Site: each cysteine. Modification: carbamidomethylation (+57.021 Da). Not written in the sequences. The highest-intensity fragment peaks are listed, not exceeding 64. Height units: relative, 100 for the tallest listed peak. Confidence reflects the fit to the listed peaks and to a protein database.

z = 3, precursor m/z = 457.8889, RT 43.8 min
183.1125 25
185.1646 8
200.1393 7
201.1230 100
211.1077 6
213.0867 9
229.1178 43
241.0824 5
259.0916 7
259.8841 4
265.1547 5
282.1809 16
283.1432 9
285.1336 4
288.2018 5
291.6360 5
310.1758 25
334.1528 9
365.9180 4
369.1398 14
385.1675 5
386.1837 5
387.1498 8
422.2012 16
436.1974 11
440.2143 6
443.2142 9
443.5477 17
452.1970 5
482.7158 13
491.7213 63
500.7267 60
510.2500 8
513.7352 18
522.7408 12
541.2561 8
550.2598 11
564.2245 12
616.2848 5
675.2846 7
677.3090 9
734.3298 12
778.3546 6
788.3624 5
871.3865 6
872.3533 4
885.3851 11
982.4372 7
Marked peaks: 310.1758 y(2) +YK, 522.7408 y(8)^2+, 229.1178 b(2) +DL, 564.2245 b(5) +VPD[Cation:Al], 677.3090 b(6) +L, 778.3546 b(7) +T, 440.2143 y(3)-NH3, 513.7352 y(8)-H2O^2+, 211.1077 b(2)-H2O, 201.1230 a(2), 386.1837 THF internal
Possible peptides:
- DLVPDLTHFYK + an aluminium ion in place of three protons (+23.958 Da) (site open), good, 90%
Protein match: Succinate dehydrogenase [ubiquinone] iron-sulfur subunit, mitochondrial (CTHT_0054850, G0SBU7); Position in protein: 154-164; Species: Chaetomium thermophilum; Measured neutral mass: 1370.645 Da

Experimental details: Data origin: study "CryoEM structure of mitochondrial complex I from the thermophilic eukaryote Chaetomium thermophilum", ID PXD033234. Sample origin: Thermochaetoides thermophila. Mitochondrial complex I was purified from the thermophilic fungus Chaetomium thermophilum for a cryo-EM structure study. A single proteomic run checks the protein composition of the purified complex. enzyme=trypsin. MS2 spectra: HCD, acquired on Orbitrap Fusion Lumos.